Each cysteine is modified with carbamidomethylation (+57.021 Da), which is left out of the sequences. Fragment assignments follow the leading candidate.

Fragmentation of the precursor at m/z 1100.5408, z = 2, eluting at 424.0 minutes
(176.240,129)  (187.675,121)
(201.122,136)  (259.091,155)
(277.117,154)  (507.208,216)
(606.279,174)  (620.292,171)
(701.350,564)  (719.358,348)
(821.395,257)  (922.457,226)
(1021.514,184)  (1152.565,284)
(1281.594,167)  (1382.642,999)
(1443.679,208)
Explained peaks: 821.395 (y7), 922.457 (y8), 1021.514 (y9), 1152.565 (y10), 1281.594 (y11), 1382.642 (y12), 201.122 (b2), 606.279 (b5), 719.358 (b6), 701.350 (b6-H2O), 259.091 (internal-EE), 277.117 (internal-FE)
Suggested sequence: VTFEELVTEMVTSDVELMK
Match confidence: very strong, 99%
Other candidates: none in contention
PTMs: none; Cleavages seen: 9 of 18; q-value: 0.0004; Protein match: GDP-mannose 4,6 dehydratase (TRIADDRAFT_50808, B3S7D6); Position in protein: 336-354; Observed mass: 2199.067 Da; Order taken from the database: V1-T2, F3-E5, S13-K19

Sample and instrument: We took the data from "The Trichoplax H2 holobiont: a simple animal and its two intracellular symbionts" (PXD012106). The specimen is from Trichoplax sp. H2. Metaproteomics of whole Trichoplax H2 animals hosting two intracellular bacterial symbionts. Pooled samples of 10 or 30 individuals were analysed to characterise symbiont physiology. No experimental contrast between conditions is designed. The sample: material: whole animals. The proteins had been digested by trypsin. The instrument was Q Exactive, and the fragmentation method was HCD.